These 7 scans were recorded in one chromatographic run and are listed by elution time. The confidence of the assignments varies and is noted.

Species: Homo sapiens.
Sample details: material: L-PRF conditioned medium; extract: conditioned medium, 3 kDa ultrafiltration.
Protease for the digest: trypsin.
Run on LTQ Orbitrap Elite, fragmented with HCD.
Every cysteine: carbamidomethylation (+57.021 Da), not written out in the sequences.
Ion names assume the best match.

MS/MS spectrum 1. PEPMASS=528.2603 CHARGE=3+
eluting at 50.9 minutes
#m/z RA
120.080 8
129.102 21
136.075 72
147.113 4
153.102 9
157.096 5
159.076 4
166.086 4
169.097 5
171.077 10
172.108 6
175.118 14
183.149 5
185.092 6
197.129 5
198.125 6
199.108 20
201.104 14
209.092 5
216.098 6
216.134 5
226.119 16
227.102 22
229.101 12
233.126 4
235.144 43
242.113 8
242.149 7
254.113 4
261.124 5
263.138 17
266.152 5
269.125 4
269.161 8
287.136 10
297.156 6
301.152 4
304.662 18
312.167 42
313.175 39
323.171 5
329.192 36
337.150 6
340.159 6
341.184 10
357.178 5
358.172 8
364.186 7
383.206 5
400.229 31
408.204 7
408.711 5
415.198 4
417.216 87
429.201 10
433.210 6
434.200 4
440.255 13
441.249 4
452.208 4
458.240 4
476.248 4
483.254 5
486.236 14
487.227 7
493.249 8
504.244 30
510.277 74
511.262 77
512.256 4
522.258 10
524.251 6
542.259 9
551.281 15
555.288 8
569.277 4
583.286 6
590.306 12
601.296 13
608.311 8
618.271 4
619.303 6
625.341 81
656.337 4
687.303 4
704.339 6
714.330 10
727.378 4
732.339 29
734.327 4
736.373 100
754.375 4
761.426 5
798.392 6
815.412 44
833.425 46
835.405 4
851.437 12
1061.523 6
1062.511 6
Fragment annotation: 136.075 immonium Y, 159.076 int(SA), 169.097 int(AP), 175.118 y1, 198.125 int(PQ-CO), 201.104 int(PM-CO), 209.092 int(PE(-h2o)), 226.119 int(PQ), 229.101 int(PM), 235.144 a2, 263.138 b2, 297.156 int(PQA), 304.662 y6-NH3++, 312.167 y3-NH3, 313.175 y6++, 329.192 y3, 337.150 int(E(-h2o)PQ), 357.178 int(TSAP), 364.186 b3, 383.206 y4-NH3, 400.229 y4, 417.216 y8++, 433.210 b4-H2O, 434.200 int(PE(-h2o)PQ), 504.244 b5-H2O, 511.262 y5-NH3, 522.258 b5, 601.296 b6-H2O, 608.311 y6-NH3, 619.303 b6, 625.341 y6, 732.339 b7-H2O, 736.373 y7, 815.412 y8-H2O, 833.425 y8, 1061.523 y10
Suggested sequence: YVTSAPMPE(-h2o)PQAPGR
Certainty: weak
Other candidates: YVTS(-h2o)APMPEPQAPGR - very weak; YVT(-h2o)SAPMPEPQAPGR - very weak
The site of the modification is ambiguous.

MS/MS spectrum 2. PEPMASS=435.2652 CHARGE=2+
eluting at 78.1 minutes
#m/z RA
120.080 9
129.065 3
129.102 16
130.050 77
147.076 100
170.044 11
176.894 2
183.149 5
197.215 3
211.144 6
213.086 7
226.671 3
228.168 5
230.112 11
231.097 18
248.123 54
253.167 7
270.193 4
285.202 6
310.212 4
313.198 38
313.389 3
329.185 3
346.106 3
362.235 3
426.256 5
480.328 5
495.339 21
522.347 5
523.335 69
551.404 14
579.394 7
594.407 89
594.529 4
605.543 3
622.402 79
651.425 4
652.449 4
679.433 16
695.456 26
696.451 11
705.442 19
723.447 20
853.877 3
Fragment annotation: 129.065 y1-H2O, 129.102 a1, 130.050 y1-NH3, 147.076 y1, 183.149 int(PL-CO), 211.144 int(PL), 230.112 y2-H2O, 231.097 y2-NH3, 248.123 y2, 253.167 b4-H2O++, 285.202 a2, 310.212 int(PLV), 313.198 b2, 329.185 y3-H2O, 426.256 parent-H2O++, 495.339 a4, 523.335 b4, 594.407 a5, 622.402 b5, 695.456 a6, 705.442 b6-H2O, 723.447 b6
Suggested sequence: (carb)-IRPLVTQ
Certainty: moderate

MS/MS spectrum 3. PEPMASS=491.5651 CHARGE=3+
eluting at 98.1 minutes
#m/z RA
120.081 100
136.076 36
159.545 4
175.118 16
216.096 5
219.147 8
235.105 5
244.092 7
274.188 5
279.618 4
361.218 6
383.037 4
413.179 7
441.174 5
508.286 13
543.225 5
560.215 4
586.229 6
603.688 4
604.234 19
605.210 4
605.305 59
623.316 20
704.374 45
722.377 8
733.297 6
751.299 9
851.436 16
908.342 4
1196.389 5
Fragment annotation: 120.081 immonium F, 136.076 immonium Y, 175.118 y1, 216.096 a3, 235.105 int(FS), 244.092 b3, 274.188 y2, 361.218 y3, 441.174 b6-H2O, 508.286 y4, 604.234 b7-H2O, 605.305 y5, 704.374 y6, 751.299 b8-H2O, 851.436 y7
Suggested sequence: GGEGTGYFVD(-h2o)FSVR
Certainty: strong

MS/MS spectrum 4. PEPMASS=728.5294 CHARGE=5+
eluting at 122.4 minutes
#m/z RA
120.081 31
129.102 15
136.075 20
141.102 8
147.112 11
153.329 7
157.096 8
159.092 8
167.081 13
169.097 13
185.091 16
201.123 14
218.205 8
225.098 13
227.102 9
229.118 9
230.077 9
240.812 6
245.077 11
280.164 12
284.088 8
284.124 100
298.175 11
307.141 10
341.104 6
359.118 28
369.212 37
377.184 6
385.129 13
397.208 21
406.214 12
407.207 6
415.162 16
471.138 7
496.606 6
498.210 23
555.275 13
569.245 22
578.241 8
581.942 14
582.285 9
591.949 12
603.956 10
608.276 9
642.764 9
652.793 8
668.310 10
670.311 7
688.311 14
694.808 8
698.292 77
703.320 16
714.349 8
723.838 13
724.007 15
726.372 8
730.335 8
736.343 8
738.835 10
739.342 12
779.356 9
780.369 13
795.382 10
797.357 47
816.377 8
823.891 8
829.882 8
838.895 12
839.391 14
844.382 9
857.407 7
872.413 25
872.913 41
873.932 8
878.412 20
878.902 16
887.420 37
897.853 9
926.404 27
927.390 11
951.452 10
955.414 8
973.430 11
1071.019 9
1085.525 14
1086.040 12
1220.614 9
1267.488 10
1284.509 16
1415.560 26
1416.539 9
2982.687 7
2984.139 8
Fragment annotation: 120.081 immonium F, 129.102 y1-H2O, 147.112 y1, 225.098 b2, 280.164 int(LPS-H2O), 284.124 int(PAD), 298.175 int(LPS), 307.141 y2, 359.118 int(END), 369.212 int(PSLA), 385.129 b3, 397.208 int(PADL), 406.214 y3, 415.162 int(MPAD), 498.210 b4, 555.275 int(PSLAAD), 569.245 b5, 578.241 b10++, 642.764 b11++, 694.808 y10++, 698.292 b6, 730.335 y11++, 779.356 b7-H2O, 797.357 b7, 857.407 y14-NH3++, 897.853 b16-NH3++, 926.404 b8, 1085.525 y28+++, 1267.488 b11-NH3, 1284.509 b11, 1415.560 b12
Suggested sequence: SHCIAEVENDEMPADLPSLAADFVESK(hex)DVCK
Certainty: strong

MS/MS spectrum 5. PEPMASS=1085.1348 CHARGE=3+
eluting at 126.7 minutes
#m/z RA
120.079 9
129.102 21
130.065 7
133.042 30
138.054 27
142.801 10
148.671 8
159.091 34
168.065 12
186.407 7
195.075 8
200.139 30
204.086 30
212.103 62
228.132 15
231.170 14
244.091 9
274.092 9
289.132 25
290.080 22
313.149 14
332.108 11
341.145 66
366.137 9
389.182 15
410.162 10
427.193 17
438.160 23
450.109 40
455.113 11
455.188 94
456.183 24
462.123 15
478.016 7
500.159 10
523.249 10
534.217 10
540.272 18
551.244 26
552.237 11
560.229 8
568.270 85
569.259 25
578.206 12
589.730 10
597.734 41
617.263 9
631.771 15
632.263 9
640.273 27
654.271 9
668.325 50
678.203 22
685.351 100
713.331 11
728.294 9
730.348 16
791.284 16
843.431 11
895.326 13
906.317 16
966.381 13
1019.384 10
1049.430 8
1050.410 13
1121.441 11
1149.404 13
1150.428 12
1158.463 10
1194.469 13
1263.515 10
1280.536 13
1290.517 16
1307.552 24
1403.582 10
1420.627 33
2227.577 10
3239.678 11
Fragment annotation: 133.042 a1, 159.091 immonium W, 231.170 y2, 290.080 b2, 332.108 int(DTD), 341.145 int(PNE), 389.182 int(PGYA), 450.109 b3, 455.188 int(PNEN), 560.229 b10-H2O++, 568.270 int(PNENL), 578.206 b4, 597.734 b11++, 654.271 b12++, 668.325 y6-NH3, 685.351 y6, 966.381 b8, 1049.430 b19++, 1194.469 b11, 1290.517 b12-NH3, 1307.552 b12, 1420.627 b13
Suggested sequence: CECKPGYAGNGIICGEDTDLDGWPNENLV
Certainty: strong

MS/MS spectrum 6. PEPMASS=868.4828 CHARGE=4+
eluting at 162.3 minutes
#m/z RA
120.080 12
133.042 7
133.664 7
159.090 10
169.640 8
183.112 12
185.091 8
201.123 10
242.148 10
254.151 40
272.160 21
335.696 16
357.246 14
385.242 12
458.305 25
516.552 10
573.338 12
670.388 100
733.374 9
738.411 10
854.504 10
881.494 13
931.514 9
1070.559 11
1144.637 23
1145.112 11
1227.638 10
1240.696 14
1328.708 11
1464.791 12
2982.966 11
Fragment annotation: 120.080 immonium F, 183.112 b2-H2O, 201.123 b2, 242.148 int(LQ), 254.151 b3-H2O, 272.160 b3, 335.696 y6++, 357.246 a4, 385.242 b4, 458.305 y4, 573.338 y5, 670.388 y6, 738.411 b8, 854.504 y8, 881.494 y17++, 1070.559 b11, 1144.637 y22++, 1240.696 y12, 1464.791 y14
Suggested sequence: LSALPQGAFQGLGELQVLALHSN(deam)GLTALPDGLLR
Certainty: strong

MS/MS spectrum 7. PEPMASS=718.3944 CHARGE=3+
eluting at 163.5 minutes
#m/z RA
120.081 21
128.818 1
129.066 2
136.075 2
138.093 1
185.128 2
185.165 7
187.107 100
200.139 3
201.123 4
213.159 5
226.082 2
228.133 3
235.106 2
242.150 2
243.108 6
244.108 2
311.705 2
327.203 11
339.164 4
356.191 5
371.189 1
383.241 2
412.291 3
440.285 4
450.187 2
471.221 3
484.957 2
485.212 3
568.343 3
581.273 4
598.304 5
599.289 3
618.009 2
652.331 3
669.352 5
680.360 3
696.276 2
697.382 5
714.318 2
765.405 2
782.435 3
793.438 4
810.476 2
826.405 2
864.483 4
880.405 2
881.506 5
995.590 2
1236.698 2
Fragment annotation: 120.081 immonium F, 185.128 int(LA), 185.165 a2, 187.107 y2, 200.139 int(NL-CO), 213.159 b2, 228.133 int(NL), 242.150 int(LQ), 243.108 int(NQ), 327.203 b3, 356.191 int(NLQ), 371.189 int(LQE), 412.291 a4, 440.285 b4, 471.221 int(NQLD), 485.212 int(NQNQ), 568.343 b5, 680.360 b6-NH3, 697.382 b6, 793.438 b7-NH3, 810.476 b7, 864.483 b8-NH3, 881.506 b8, 1236.698 b11
Suggested sequence: LVNLQELALNQNQLDFLPA
Certainty: very strong